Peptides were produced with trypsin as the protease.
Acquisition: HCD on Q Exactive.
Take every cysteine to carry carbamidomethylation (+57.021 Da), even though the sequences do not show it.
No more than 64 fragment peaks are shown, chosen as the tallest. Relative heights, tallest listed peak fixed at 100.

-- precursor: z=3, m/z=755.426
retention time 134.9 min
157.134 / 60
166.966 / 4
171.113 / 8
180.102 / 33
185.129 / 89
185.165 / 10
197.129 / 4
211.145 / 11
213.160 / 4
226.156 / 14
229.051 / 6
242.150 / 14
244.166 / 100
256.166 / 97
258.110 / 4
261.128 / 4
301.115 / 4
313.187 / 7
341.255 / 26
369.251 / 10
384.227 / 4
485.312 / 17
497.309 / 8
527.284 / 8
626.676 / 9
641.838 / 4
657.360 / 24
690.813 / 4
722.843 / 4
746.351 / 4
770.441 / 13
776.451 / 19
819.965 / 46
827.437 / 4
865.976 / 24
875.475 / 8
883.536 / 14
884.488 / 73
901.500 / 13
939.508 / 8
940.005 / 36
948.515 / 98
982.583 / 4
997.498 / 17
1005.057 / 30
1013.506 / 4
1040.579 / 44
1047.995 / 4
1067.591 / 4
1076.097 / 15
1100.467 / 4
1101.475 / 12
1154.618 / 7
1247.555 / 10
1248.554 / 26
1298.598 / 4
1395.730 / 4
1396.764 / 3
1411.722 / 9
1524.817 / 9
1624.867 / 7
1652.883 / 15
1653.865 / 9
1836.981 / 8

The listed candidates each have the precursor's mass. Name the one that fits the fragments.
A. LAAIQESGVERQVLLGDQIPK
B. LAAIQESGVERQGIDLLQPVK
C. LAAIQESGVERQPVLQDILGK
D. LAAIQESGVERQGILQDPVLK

A - LAAIQESGVERQVLLGDQIPK.

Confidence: high
Peak labels: y2 +PK at 244.166, y4 +QI at 485.312, y6 +GD at 657.360, y7 +L at 770.441, y8 +L at 883.536, y14 2+ at 776.451, y15 2+ +S at 819.965, y16 2+ +E at 884.488, y17 2+ +Q at 948.515, y18 2+ +I at 1005.057, y19 2+ +A at 1040.579, y20 2+ +A at 1076.097, b2 +LA at 185.129, b3 +A at 256.166, b4 +I at 369.251, b5 +Q at 497.309, b11 at 1154.618, b12 2+ +Q at 641.838, y2-H2O at 226.156, y16-H2O 2+ at 875.475, y17-H2O 2+ at 939.508, y17-NH3 2+ at 940.005, y20-NH3 2+ at 1067.591, a2 at 157.134, a4 at 341.255, int LG at 171.113, int VL-CO at 185.165, int IP at 211.145, int VL at 213.160, int IQ at 242.150, int QE at 258.110, int GDQ at 301.115, int AIQ at 313.187, int AAIQ at 384.227